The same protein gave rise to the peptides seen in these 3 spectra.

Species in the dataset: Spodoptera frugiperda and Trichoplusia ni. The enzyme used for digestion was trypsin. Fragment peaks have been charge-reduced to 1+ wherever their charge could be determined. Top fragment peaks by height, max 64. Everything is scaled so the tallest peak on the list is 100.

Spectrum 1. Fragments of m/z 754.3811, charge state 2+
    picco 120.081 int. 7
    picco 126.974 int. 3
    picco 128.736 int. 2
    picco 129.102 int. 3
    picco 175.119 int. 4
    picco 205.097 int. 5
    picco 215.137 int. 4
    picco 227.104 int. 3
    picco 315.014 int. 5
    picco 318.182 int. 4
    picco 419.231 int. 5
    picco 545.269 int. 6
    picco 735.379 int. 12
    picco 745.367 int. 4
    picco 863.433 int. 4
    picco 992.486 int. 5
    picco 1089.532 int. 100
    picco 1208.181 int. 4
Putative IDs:
* FGLTPEQFAENVR (prob. 99%)
Peak annotations: imm. F = 120.081, y1 = 175.119, b2 = 205.097, internal LT = 215.137, internal PE = 227.104, b3 = 318.182, b4 = 419.231, y9++ = 545.269, y6 = 735.379, precursor-H2O++ = 745.367, y7 = 863.433, y8 = 992.486, y9 = 1089.532

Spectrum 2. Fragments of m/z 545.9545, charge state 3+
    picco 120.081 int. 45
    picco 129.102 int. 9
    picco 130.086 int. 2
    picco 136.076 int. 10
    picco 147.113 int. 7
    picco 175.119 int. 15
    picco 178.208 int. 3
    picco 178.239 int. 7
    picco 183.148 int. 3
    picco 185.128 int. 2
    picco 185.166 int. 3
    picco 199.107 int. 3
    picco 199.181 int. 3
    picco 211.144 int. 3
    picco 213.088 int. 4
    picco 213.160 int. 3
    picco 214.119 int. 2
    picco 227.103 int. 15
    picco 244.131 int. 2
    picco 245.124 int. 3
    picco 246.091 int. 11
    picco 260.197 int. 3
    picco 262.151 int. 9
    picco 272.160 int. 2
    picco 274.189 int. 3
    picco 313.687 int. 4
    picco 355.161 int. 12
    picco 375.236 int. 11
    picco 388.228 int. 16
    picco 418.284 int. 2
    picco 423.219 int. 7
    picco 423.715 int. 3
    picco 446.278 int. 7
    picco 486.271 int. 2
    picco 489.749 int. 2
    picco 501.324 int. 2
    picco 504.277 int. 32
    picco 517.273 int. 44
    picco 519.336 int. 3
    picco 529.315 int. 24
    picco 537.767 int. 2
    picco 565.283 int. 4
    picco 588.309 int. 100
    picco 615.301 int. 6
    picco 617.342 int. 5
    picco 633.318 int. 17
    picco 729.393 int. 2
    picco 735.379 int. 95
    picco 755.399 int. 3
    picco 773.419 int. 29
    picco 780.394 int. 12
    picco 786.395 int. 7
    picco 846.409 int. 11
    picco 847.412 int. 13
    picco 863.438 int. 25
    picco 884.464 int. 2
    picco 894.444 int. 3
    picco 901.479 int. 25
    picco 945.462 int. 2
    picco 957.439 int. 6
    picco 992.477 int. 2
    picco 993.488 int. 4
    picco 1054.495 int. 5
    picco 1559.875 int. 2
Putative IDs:
* KFGLTPEQFAENVR (prob. 99%)
Peak annotations: imm. F = 120.081, y1 = 175.119, internal TP = 199.107, internal NV = 214.119, internal PE = 227.103, internal GLT = 272.160, y2 = 274.189, b6-H2O++ = 313.687, internal PEQ = 355.161, y3 = 388.228, a4 = 418.284, y7-H2O++ = 423.219, y7-NH3++ = 423.715, b4 = 446.278, y4 = 517.273, b5-H2O = 529.315, y5 = 588.309, y6 = 735.379, b7-H2O = 755.399, b7 = 773.419, y7-NH3 = 846.409, y7 = 863.438, b8-NH3 = 884.464, b8 = 901.479, y8 = 992.477

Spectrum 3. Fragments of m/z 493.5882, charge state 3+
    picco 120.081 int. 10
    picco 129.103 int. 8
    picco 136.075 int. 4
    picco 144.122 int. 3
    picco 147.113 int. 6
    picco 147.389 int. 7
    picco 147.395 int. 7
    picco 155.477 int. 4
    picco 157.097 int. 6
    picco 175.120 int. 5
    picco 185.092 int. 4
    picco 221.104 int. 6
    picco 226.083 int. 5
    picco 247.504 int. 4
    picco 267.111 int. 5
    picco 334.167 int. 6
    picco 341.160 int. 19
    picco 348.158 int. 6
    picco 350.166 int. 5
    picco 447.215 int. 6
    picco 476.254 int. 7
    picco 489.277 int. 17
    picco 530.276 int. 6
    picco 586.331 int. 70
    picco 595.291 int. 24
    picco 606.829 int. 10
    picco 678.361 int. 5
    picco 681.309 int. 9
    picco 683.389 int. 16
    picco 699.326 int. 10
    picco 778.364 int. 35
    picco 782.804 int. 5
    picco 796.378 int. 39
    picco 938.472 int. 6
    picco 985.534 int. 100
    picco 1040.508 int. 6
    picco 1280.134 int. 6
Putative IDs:
* EHFREPPPATAAR (prob. 99%)
Peak annotations: imm. F = 120.081, y1 = 175.120, b2 = 267.111, b5-H2O++ = 341.160, b5++ = 350.166, b7++ = 447.215, y5 = 489.277, internal FREP = 530.276, y6 = 586.331, y11++ = 606.829, b5-H2O = 681.309, y7 = 683.389, b5 = 699.326, b6-H2O = 778.364, b6 = 796.378

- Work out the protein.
  Transcription elongation factor SPT6 (LOC113502227, A0A7E5WFP0, Trichoplusia ni).